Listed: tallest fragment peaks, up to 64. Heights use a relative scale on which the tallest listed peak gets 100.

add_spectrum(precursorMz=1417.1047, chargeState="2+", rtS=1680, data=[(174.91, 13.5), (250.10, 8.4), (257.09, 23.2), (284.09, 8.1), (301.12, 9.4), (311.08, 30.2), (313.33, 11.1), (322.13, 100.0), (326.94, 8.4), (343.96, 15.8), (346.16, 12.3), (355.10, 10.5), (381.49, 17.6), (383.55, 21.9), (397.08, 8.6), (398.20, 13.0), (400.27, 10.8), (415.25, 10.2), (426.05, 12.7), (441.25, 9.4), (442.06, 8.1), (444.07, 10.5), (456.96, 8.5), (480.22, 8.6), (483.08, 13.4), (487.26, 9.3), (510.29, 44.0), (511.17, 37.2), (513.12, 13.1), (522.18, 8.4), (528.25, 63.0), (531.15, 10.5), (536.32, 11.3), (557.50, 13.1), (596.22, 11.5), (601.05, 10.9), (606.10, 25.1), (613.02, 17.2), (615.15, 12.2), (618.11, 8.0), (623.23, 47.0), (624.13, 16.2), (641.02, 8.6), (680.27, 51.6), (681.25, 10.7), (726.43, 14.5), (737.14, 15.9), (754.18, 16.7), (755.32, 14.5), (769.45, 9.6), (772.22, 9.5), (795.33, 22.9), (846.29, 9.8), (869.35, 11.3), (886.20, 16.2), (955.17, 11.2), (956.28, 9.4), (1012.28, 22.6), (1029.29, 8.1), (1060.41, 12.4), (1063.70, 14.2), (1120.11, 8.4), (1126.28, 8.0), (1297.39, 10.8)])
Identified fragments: {"322.13": "y(2) +FR", "623.23": "y(5) +GED", "680.27": "y(6) +G", "795.33": "y(7) +D", "955.17": "y(8) +C(cam)", "1012.28": "y(9) +G", "1126.28": "y(10) +N", "1297.39": "y(12) +GN", "528.25": "b(5)", "869.35": "b(8) +LID", "311.08": "b(3)-H2O", "510.29": "b(5)-H2O", "301.12": "a(3)", "726.43": "a(7)", "624.13": "y(5) isotope", "681.25": "y(6) isotope"}
Best candidate: LSQQALIDC(cam)SWAYGNNGC(cam)DGGEDFR - 0.99
PTMs: carbamidomethylation on C9 and carbamidomethylation on C18
Error: +2.8 ppm
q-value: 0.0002
Observed mass: 2832.195 Da
Residues whose order the peaks leave open: L1-A5, L6-D8, C9-Y13, G14-N15, G21-D23, F24-R25

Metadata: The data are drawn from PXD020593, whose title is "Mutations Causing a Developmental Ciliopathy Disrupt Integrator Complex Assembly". Organisms in this study: Drosophila melanogaster and Homo sapiens. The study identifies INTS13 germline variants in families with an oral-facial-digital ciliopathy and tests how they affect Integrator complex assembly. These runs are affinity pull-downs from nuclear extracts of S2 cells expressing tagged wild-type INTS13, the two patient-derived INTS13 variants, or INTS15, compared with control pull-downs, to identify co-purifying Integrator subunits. Sample details: strain: S2. The peptides come from proteins digested with trypsin. Analysis was carried out on Orbitrap Fusion. MS2 resolution: low (0.5 m/z tolerance).